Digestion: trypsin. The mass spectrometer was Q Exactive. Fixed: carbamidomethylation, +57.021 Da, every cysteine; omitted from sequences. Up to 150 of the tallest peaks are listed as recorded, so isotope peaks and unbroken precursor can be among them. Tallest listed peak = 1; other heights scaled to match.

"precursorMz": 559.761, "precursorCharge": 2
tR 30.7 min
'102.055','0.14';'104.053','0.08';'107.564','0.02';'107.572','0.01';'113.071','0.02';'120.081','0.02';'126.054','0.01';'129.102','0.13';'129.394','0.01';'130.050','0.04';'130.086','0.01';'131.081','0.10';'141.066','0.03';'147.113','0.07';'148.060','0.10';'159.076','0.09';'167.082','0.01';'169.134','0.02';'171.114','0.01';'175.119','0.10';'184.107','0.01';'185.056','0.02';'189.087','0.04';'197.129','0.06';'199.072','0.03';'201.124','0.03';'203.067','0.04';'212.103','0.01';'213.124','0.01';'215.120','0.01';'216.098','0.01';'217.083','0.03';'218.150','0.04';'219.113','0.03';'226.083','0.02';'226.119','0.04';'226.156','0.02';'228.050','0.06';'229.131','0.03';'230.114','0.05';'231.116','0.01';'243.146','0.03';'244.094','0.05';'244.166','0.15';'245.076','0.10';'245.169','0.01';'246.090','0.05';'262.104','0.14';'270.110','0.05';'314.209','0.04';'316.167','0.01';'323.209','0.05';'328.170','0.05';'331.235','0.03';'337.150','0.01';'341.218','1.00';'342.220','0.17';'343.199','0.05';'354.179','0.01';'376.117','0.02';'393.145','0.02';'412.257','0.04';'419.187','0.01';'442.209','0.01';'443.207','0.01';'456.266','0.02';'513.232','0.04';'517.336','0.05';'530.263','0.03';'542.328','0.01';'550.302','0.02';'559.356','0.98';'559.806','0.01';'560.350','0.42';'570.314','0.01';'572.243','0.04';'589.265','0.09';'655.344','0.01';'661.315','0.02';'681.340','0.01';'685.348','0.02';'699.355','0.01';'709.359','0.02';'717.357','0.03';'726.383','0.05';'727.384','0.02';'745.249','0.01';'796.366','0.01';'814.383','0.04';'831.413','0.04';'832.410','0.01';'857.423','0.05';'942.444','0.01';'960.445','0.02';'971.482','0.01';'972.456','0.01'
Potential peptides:
- ASENKPVMNE (firm, 99%)
Mods: none | Molecular formula: C45H75N13O18S | Explained intensity: 26% | Backbone bonds with an ion: 7 of 9 | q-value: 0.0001
Peak labels:
ion	m/z
y1 +E	148.060
y2 +N	262.104
y3 +M	393.145
y5 +PV	589.265
y6 +K	717.357
y7 +N	831.413
y8 +E	960.445
b2 +AS	159.076
b5 +ENK	530.263
b7 +PV	726.383
b8 +M	857.423
b9 +N	971.482
y1-18	130.050
y2-18	244.094
y2-17	245.076
y3-17	376.117
y5-17	572.243
y6-18	699.355
y7-17	814.383
y8-18	942.444
b2-18	141.066
b3-18	270.110
b5-17	513.232
b7-17	709.359
a2	131.081
int(PVM)	328.170
int(PVMN)	442.209
int(KPVM)	456.266
imm E	102.055
imm M	104.053
b7 M+1	727.384
y7 M+1	832.410